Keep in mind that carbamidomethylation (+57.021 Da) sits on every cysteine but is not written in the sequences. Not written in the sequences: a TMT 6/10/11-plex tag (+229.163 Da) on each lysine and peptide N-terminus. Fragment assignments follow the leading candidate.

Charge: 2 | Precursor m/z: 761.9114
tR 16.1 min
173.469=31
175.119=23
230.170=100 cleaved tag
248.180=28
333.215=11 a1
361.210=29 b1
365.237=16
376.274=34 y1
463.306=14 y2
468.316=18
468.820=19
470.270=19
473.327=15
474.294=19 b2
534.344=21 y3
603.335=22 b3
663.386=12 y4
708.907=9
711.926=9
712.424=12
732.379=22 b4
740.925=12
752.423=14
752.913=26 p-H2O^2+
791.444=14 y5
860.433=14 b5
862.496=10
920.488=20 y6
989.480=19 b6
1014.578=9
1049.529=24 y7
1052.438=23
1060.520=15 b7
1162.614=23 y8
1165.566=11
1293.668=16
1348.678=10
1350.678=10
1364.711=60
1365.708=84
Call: MLEEQEASK [99%]
Theoretical neutral mass: 1521.8114 Da
Share of listed intensity explained: 49%
Bonds covered: 8 of 8

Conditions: The sample was obtained from Thermochaetoides thermophila. Recorded for this sample: strain: CGMCC 3.17990; material: mycelium; medium: CCM medium; time: 3 days growth; temperature: 30, 50 and 55 °C mixed in one TMT set; fraction: 3. enzyme=trypsin. Which instrument and fragmentation? Q Exactive Plus and HCD.